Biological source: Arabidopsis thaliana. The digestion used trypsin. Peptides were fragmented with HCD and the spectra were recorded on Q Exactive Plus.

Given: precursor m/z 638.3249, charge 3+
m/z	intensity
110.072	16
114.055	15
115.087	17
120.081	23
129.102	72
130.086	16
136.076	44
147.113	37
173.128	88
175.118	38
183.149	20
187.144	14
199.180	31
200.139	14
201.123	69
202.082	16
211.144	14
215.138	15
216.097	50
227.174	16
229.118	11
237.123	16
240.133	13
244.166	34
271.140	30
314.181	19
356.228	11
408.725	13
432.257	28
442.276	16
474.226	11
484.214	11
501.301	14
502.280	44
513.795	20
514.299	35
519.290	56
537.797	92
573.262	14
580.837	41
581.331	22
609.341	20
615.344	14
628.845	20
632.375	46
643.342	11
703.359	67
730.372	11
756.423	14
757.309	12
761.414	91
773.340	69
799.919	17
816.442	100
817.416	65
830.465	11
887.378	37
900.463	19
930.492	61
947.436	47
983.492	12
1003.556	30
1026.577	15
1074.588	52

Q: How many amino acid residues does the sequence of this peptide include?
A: 16 residues long.

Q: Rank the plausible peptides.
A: [Acetyl]-ASNSEK[GG]NPLLSDEKPK (highly likely)

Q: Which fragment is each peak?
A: 147.113: y1 +K, 244.166: y2 +P, 501.301: y4 +EK, 703.359: y6 +SD, 816.442: y7 +L, 408.725: y7^2+, 1026.577: y9 +PL, 513.795: y9^2+, 799.919: y13^2+, 900.463: y15^2+ +SN, 114.055: b1 +[Acetyl]-A, 773.340: b6, 887.378: b7 +N, 129.102: y1-H2O, 130.086: y1-NH3, 484.214: b8-NH3^2+, 573.262: int. NSEK[GG]

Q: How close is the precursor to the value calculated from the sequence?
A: Against the calculated m/z of 638.3252, the error is -0.5 ppm.

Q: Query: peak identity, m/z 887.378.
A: The signal at m/z 887.378 is annotated b7: the first 7 residues (ASNSEKN), charge 1+.

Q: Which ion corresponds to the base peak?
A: m/z: 816.442 | Ion: y7 | Description: the last 7 residues (LSDEKPK), charge 1+

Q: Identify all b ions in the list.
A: b1, b6 and b7.